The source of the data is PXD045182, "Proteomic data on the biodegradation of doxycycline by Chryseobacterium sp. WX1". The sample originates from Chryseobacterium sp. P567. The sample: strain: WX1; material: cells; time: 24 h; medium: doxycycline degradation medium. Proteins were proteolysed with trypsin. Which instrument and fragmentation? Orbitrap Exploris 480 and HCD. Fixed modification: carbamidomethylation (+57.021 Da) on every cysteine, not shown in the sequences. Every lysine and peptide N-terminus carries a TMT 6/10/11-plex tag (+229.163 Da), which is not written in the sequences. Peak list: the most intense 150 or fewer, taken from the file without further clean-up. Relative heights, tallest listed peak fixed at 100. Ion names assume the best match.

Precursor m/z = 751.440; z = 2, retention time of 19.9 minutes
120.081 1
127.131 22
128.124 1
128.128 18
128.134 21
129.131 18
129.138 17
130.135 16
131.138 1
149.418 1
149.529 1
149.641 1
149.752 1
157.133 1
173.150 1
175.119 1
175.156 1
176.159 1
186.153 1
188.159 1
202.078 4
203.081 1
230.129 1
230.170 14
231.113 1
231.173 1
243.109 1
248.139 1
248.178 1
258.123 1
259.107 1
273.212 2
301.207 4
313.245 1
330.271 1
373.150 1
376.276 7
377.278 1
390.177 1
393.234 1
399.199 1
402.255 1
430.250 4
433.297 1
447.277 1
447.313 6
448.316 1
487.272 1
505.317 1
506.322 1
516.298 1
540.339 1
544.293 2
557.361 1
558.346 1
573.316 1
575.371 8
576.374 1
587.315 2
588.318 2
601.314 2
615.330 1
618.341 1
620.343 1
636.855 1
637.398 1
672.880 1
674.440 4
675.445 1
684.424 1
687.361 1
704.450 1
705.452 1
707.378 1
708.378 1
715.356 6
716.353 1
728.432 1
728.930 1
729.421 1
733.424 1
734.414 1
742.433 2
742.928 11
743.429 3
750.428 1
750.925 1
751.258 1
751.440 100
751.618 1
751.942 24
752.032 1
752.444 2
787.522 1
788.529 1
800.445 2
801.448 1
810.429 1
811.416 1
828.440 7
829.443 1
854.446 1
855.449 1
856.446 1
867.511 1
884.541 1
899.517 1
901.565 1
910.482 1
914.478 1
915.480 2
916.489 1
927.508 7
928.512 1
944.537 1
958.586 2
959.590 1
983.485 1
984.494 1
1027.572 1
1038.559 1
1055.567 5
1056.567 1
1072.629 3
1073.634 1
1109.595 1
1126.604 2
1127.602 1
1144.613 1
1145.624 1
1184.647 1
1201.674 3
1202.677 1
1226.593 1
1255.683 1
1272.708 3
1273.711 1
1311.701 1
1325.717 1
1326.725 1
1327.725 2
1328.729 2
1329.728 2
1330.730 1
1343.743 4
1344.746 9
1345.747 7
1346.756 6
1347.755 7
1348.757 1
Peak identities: 376.276 y1, 447.313 y2, 575.371 y3, 674.440 y4, 787.522 y5, 901.565 y6, 958.586 y7, 1072.629 y8, 1201.674 y9, 301.207 b1, 430.250 b2, 544.293 b3, 601.314 b4, 715.356 b5, 828.440 b6, 927.508 b7, 1055.567 b8, 1126.604 b9, 557.361 y3-H2O, 558.346 y3-NH3, 884.541 y6-NH3, 1184.647 y9-NH3, 810.429 b6-H2O, 811.416 b6-NH3, 910.482 b7-NH3, 273.212 a1, 402.255 a2, 516.298 a3, 573.316 a4, 687.361 a5, 800.445 a6, 899.517 a7, 1027.572 a8, 742.433 prec-H2O++, 742.928 prec-NH3++, 751.440 prec++, 399.199 int NGNL, 230.170 whole tag, 127.131 reporter ion, 128.124 reporter ion, 128.128 reporter ion, 128.134 reporter ion, 129.131 reporter ion, 129.138 reporter ion, 130.135 reporter ion, 131.138 reporter ion, 231.173 whole tag isotope, 377.278 y1 isotope, 448.316 y2 isotope, 576.374 y3 isotope, 675.445 y4 isotope, 716.353 b5 isotope, 743.429 prec-NH3++ isotope, 751.942 prec++ isotope, 752.444 prec++ 2nd isotope, 788.529 y5 isotope, 801.448 a6 isotope, 829.443 b6 isotope, 928.512 b7 isotope, 959.590 y7 isotope, 1056.567 b8 isotope, 1073.634 y8 isotope, 1127.602 b9 isotope, 1202.677 y9 isotope
Proposed sequence: AENGNLVQAK
Conf.: firm
Next best: none found
Modified residues: only the fixed ones | Share of listed intensity explained: 81% | Protein: T9SS type A sorting domain-containing protein (EU348_20210, A0A411DSN7) | Position in protein: 536-545 | Observed mass: 1500.865 Da | Order not fixed by the main ion series: none